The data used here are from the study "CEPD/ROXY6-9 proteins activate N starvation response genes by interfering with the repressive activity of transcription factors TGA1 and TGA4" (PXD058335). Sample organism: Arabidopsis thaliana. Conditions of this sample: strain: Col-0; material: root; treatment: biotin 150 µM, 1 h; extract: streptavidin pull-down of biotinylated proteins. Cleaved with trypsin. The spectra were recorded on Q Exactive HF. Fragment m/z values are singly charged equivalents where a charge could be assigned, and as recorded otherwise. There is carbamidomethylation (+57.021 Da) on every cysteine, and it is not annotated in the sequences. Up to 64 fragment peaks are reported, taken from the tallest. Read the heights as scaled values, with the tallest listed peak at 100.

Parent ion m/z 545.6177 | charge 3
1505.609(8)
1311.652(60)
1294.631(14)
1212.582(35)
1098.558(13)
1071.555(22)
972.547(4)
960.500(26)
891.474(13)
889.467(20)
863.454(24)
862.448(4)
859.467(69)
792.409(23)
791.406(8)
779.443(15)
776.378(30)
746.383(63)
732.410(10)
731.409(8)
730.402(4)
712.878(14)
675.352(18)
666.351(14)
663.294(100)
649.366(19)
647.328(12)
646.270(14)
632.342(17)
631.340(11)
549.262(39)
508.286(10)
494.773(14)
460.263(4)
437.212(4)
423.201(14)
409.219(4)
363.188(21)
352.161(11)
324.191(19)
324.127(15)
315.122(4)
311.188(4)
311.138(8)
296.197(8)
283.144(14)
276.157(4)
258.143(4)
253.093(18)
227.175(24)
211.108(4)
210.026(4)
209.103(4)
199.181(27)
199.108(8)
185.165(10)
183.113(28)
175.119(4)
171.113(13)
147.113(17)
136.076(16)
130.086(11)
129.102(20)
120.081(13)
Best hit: (pyro)-QVIVDHALINGESEK
P(correct): 0.99
Not ruled out: -
Calculated mass: 1633.8312 Da
Intensity explained: 66%
Bonds covered: 10 of 14
Precursor neutral mass: 1633.831 Da
Order taken from the database: Q1-V2, D5-H6, N10-E12
Annotated peaks: 129.102 -> y1-H2O | 130.086 -> y1-NH3 | 147.113 -> y1 | 183.113 -> a2 | 199.181 -> int. LI-CO | 209.103 -> int. HA | 211.108 -> b2 | 227.175 -> int. LI | 253.093 -> int. DH | 258.143 -> y2-H2O | 276.157 -> y2 | 296.197 -> a3 | 324.127 -> int. DHA | 324.191 -> b3 | 352.161 -> int. VDH | 363.188 -> y3 | 423.201 -> int. VDHA | 437.212 -> int. DHAL | 646.270 -> y6-NH3 | 647.328 -> y12-H2O^2 | 663.294 -> y6 | 675.352 -> b6 | 712.878 -> y13^2 | 746.383 -> b7 | 776.378 -> y7 | 859.467 -> b8 | 889.467 -> y8 | 960.500 -> y9 | 972.547 -> b9 | 1212.582 -> y11 | 1294.631 -> y12-NH3 | 1311.652 -> y12